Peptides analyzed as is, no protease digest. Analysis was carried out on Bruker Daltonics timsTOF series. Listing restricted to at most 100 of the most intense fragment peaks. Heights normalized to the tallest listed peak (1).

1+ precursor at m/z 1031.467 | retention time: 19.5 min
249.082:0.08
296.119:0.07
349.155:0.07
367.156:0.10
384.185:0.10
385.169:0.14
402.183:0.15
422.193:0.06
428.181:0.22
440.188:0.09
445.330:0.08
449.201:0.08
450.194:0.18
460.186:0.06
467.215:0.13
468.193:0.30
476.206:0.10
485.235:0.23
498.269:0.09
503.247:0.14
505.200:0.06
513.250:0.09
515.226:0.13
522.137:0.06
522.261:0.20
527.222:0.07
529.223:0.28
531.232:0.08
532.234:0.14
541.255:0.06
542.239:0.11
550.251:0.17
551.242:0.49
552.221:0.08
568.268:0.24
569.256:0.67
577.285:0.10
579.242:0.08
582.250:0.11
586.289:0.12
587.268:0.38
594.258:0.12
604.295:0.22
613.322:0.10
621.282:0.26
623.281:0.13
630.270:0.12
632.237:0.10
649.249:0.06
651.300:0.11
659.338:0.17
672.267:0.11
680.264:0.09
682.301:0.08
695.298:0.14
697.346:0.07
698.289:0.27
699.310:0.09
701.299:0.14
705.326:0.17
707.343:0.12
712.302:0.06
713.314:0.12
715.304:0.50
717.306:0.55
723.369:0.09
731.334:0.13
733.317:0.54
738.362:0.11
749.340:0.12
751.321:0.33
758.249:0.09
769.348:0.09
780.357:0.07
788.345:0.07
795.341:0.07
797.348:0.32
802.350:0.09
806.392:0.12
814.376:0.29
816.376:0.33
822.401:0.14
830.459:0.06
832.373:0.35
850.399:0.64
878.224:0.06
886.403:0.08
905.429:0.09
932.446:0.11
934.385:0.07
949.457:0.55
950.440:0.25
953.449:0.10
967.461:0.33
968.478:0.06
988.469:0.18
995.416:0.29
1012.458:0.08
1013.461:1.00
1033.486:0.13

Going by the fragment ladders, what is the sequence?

The precursor ion (m/z 1031.467, charge 1+) has a neutral mass of 1030.460 Da.

We read the y series from the C-terminus, starting from water plus a proton (19.018):
y? 428.181: +409.163 = an unresolved gap
y? 529.223: +101.042 = T
y? 630.270: +101.047 = T
y? 731.334: +101.064 = T
Difference between MH+ and the last y ion: 300.13 = maybe H + Y, or N + W; order not shown

b-ion series, N-terminus onward, starting at 1.007 (a proton):
b? 402.183: +401.176 = an unresolved gap
b? 503.247: +101.064 = T
b? 604.295: +101.048 = T
b? 751.321: +147.026 = M(+15.99)
b? 850.399: +99.078 = V
Going from the last b ion to the whole peptide (MH+ minus water): 163.06 = Y

Reading, N- to C-terminus: <gap 300.13>TTTM(+15.99)VY (unresolved stretches are given as masses).

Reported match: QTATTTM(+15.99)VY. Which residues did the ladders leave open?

300.13: QTA, 300.143 by calculation
Peptide mass: 1030.464 Da (calculated).

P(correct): 99%
Interpreted peaks: 1013.461: parent-H2O | 850.399: b8 | 733.317: b7-H2O | 587.268: b6-NH3 | 832.373: b8-H2O | 967.461: parent-CH4SO | 751.321: b7 | 529.223: y4 | 485.235: b5-H2O | 428.181: y3 | 604.295: b6 | 402.183: b4 | 503.247: b5 | 385.169: b4-NH3 | 822.401: a8 | 731.334: y6 | 630.270: y5 | 713.314: y6-H2O | 586.289: b6-H2O | 738.362: y7-CH4SO | 384.185: b4-H2O | 802.350: y7 | 449.201: internal TTM(+15.99)V | 968.478: parent-CH4SO+i